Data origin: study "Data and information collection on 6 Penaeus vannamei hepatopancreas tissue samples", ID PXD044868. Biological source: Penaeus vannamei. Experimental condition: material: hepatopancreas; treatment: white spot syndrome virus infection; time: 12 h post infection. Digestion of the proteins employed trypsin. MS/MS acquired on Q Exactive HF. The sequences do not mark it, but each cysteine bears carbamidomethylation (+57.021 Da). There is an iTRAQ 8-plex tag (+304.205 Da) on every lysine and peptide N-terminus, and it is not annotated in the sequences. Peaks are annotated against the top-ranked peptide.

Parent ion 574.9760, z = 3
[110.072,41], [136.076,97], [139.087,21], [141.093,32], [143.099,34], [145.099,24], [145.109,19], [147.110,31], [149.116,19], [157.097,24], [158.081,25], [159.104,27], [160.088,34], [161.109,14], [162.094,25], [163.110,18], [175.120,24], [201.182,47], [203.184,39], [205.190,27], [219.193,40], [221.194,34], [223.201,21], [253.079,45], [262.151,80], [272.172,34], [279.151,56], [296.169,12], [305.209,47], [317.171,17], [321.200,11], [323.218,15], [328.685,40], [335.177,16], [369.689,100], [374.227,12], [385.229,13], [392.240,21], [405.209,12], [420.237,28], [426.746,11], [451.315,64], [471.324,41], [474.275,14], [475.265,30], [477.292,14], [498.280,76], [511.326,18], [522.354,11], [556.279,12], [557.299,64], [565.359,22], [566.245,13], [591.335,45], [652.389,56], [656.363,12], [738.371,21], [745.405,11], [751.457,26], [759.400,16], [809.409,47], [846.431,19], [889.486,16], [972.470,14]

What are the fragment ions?
- y1 +K, 451.32
- y2 +N, 565.36
- y3 +S, 652.39
- y4 +V, 751.46
- b2 +TA, 477.29
- b3 +N, 591.34
- b4 +M(ox), 738.37
- b5 +A, 809.41
- b6 +Y, 972.47
- b5-CH4SO, 745.41
- immonium Y, 136.08
- tag ion, 305.21

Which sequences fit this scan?
TANM(ox)AYVSNK
How sure: 90%
Other possibilities: none close

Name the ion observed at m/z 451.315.
You are looking at y1 at m/z 451.315, which corresponds to the last residue (K), charge 1+.

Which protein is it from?
Serpin 3 (A0A0A0U6U7), residues 125 to 134 (other genes whose proteins hold it: 1).

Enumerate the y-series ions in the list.
y1, y2, y3 and y4.

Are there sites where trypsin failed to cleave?
No, none.